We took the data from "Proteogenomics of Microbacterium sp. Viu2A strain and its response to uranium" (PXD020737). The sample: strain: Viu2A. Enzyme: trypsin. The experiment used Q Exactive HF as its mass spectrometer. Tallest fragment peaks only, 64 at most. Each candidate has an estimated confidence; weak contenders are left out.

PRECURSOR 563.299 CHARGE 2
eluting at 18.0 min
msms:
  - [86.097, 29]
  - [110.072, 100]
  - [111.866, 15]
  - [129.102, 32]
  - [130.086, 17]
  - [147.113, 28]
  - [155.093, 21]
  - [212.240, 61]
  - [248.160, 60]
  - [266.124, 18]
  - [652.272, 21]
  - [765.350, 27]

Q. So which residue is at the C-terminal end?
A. K (lysine).

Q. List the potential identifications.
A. HQEQELITK
Estimated confidence: confident

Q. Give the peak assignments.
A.
| m/z | ion |
|---|---|
| 86.10 | L/I immonium |
| 110.07 | H immonium |
| 129.10 | y1-18 |
| 130.09 | y1-17 |
| 147.11 | y1 |
| 248.16 | y2 |
| 266.12 | b2 |
| 652.27 | b5 |
| 765.35 | b6 |

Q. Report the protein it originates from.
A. histidine kinase (MTE01_03870, A0A4Y3QH12, Microbacterium testaceum), residues 287 to 295; the same sequence is also encoded elsewhere (other genes: 6).

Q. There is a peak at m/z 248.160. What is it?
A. m/z 248.160 is assigned as y2, that is, the last 2 residues (TK), charge 1+.